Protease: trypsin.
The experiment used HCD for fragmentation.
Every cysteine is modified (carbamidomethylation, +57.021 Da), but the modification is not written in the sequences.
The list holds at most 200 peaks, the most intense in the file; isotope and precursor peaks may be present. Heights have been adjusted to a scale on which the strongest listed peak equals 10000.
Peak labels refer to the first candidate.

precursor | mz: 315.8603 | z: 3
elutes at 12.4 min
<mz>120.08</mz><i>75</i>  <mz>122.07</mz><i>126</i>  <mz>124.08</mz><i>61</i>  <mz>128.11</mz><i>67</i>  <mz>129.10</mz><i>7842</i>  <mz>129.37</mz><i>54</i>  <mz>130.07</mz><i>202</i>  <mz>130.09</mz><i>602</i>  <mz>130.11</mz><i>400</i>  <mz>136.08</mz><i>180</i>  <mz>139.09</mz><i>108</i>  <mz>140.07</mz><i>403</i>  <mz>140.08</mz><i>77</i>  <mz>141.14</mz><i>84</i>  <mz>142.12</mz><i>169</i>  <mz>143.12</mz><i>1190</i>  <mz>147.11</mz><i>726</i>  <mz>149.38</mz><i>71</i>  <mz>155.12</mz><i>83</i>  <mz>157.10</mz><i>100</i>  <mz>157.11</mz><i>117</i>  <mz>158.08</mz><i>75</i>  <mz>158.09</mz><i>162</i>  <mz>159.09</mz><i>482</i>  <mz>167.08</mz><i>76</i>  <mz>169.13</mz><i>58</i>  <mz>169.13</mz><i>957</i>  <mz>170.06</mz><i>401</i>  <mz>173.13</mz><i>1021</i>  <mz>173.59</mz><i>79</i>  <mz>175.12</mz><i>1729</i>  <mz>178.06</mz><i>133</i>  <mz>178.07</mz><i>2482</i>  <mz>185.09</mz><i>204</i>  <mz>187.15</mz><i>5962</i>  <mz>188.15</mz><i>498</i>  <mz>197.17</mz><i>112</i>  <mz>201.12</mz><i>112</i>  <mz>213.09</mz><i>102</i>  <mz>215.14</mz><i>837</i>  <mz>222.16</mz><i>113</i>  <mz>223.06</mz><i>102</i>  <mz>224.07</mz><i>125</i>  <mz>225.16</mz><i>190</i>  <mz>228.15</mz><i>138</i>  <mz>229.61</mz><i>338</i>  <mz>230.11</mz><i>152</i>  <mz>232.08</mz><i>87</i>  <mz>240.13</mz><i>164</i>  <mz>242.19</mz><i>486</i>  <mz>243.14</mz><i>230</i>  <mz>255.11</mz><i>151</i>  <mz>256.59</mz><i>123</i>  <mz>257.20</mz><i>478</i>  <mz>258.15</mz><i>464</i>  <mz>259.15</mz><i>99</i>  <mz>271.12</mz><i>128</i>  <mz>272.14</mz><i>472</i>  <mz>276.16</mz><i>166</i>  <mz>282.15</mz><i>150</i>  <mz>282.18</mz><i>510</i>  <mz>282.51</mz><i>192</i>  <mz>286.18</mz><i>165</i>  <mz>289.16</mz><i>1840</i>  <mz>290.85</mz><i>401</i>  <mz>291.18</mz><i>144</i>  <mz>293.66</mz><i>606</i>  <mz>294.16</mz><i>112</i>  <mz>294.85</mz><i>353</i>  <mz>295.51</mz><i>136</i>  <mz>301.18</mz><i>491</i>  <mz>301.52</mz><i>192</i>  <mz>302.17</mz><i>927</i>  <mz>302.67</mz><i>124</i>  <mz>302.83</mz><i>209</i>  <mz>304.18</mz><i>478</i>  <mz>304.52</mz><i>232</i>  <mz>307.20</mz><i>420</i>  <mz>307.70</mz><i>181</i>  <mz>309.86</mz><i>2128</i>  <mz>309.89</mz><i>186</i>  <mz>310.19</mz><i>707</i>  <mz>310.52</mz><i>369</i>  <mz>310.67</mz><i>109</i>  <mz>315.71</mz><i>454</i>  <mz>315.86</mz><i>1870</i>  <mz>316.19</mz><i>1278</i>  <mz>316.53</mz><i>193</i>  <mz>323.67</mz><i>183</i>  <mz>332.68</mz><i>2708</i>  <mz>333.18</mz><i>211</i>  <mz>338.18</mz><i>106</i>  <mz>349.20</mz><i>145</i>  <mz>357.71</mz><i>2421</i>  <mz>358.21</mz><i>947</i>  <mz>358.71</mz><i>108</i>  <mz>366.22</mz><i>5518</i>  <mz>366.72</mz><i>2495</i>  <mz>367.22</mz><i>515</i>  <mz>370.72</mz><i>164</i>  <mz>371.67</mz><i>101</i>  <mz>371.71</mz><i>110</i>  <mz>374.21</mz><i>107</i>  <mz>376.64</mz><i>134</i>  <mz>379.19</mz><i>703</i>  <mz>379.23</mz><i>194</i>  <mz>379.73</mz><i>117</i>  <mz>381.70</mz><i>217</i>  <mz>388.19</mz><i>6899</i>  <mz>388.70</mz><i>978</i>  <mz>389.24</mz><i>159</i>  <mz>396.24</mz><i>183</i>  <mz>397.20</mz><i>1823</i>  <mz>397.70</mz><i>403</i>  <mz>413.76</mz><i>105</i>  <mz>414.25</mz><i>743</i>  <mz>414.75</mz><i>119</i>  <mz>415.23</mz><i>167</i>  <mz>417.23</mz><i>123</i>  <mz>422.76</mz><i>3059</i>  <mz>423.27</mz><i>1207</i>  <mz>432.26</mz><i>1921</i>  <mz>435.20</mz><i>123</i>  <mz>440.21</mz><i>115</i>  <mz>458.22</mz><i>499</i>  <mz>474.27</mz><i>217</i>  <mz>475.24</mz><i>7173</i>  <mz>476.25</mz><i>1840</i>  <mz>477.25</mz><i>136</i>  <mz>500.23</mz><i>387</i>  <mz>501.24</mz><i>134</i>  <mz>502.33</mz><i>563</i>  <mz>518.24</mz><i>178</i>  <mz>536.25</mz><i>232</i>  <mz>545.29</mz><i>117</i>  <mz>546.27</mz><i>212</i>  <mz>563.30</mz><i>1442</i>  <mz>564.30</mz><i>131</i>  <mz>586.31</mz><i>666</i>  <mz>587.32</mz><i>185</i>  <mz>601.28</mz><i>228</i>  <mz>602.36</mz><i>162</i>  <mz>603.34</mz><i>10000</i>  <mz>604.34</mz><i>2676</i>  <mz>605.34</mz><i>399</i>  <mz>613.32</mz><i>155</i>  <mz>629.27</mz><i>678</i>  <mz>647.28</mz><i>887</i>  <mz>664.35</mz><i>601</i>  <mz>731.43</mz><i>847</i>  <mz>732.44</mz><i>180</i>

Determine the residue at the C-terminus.
R, arginine.

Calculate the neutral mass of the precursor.
Result 944.559 Da; calc: (m/z − 1.00728) × 3.

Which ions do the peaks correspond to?
m/z 175.12: y1 +R
m/z 289.16: y2 +N
m/z 475.24: y3 +W
m/z 603.34: y4 +K
m/z 302.17: y4++
m/z 731.43: y5 +K
m/z 366.22: y5++
m/z 422.76: y6++ +L
m/z 282.18: y6+++
m/z 215.14: b2 +TL
m/z 157.11: y1-H2O
m/z 158.09: y1-NH3
m/z 272.14: y2-NH3
m/z 458.22: y3-NH3
m/z 229.61: y3-NH3++
m/z 586.31: y4-NH3
m/z 293.66: y4-NH3++
m/z 357.71: y5-NH3++
m/z 414.25: y6-NH3++
m/z 187.15: a2
m/z 309.86: precursor-H2O+++
m/z 310.19: precursor-NH3+++
m/z 315.86: precursor+++
m/z 242.19: int(LK)
m/z 257.20: int(KK)
m/z 159.09: immonium W
m/z 188.15: a2 isotope
m/z 230.11: y3-NH3++ isotope
m/z 282.51: y6+++ isotope
m/z 294.16: y4-NH3++ isotope
m/z 302.67: y4++ isotope
m/z 310.52: precursor-NH3+++ isotope
m/z 316.19: precursor+++ isotope
m/z 316.53: precursor+++ 2nd isotope
m/z 358.21: y5-NH3++ isotope
m/z 358.71: y5-NH3++ 2nd isotope
m/z 366.72: y5++ isotope
m/z 367.22: y5++ 2nd isotope
m/z 414.75: y6-NH3++ isotope
m/z 423.27: y6++ isotope
m/z 476.25: y3 isotope
m/z 477.25: y3 2nd isotope
m/z 587.32: y4-NH3 isotope
m/z 604.34: y4 isotope
m/z 605.34: y4 2nd isotope
m/z 732.44: y5 isotope

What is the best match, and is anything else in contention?
TLKKWNR
Reliability: 0.99